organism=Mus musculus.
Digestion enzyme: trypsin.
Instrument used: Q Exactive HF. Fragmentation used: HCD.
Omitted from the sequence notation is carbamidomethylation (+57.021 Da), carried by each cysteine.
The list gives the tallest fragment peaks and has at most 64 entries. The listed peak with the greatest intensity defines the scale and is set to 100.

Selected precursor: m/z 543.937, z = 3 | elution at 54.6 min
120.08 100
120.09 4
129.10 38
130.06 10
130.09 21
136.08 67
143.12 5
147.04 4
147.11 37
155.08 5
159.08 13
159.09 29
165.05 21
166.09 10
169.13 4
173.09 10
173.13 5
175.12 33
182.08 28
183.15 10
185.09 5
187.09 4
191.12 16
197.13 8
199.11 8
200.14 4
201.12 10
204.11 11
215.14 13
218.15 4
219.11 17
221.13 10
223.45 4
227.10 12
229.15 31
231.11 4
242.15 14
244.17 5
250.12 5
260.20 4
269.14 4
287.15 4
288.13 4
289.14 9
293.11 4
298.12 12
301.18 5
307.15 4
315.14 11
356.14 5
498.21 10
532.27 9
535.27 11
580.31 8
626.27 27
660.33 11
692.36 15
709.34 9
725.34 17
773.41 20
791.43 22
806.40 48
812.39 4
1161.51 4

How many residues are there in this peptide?
Residue count: 13.

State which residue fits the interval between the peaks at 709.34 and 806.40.
A residue mass of 97.05, that of proline (P), matches the observed gap of 97.06.

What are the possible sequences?
- HCSLQVVPEEIYR (prob. 99%)

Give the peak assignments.
136.08 (immonium Y) | 806.40 (y6) | 175.12 (y1) | 626.27 (b5) | 725.34 (b6) | 498.21 (b4) | 709.34 (y5) | 580.31 (y4) | 356.14 (int(PEE))

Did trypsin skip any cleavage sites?
Zero.

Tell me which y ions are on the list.
y1, y4, y5 and y6.